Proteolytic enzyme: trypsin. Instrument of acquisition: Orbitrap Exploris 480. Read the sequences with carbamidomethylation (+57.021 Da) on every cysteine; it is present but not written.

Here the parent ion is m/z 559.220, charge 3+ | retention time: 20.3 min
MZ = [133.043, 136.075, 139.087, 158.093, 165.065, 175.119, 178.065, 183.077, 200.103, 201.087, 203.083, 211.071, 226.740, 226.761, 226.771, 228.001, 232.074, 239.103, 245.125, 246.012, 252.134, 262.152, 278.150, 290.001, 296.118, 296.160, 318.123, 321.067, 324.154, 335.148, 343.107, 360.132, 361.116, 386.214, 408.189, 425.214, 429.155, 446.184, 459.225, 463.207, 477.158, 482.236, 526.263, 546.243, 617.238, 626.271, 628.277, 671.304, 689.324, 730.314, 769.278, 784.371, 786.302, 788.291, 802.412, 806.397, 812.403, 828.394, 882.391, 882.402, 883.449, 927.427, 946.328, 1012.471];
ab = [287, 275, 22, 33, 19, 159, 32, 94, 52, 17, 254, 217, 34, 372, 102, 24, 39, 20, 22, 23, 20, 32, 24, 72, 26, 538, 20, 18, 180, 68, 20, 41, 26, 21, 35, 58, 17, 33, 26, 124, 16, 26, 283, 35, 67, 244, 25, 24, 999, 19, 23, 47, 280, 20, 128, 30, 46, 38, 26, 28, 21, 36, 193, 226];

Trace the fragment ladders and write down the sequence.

The precursor ion (m/z 559.220, charge 3+) has a neutral mass of 1674.638 Da.

The y ladder begins at 19.018 (water plus a proton) and is read from the C-terminus:
y1 175.119: +156.101 = R
y2 335.148: +160.029 = C(+57.02)
y3 463.207: +128.059 = Q
y4 626.271: +163.064 = Y
y5 786.302: +160.031 = C(+57.02)
y6 946.328: +160.026 = C(+57.02)
From the last y ion to the whole peptide (MH+): 729.32 = an unresolved gap

We read the b series from the N-terminus, starting from a proton (1.007):
b2 200.103: +199.096 = tentatively A + Q, order unknown
b3 360.132: +160.029 = C(+57.02)
b 617.238: +257.106 = tentatively A + W, or E + Q, order unknown
b 730.314: +113.076 = L/I

Combined: [199.096 Da]C[257.106 Da]LCCYQCR. These steps give only the mass of each gap. Any L could be I.

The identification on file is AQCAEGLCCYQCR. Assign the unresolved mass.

199.096 = AQ (calculated 199.096)
257.106 = AEG (calculated 257.101)
Calculated mass 1674.637 Da; observed 1674.638 Da.

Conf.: almost certain, 99%
Peak labels: 133.04 = imm(C(cam)) | 136.08 = imm(Y) | 158.09 = y1-NH3 | 175.12 = y1 | 183.08 = b2-NH3 | 200.10 = b2 | 318.12 = y2-NH3 | 335.15 = y2 | 343.11 = b3-NH3 | 360.13 = b3 | 361.12 = internal CAE | 446.18 = y3-NH3 | 463.21 = y3 | 617.24 = b6 | 626.27 = y4 | 730.31 = b7 | 769.28 = y5-NH3 | 786.30 = y5 | 946.33 = y6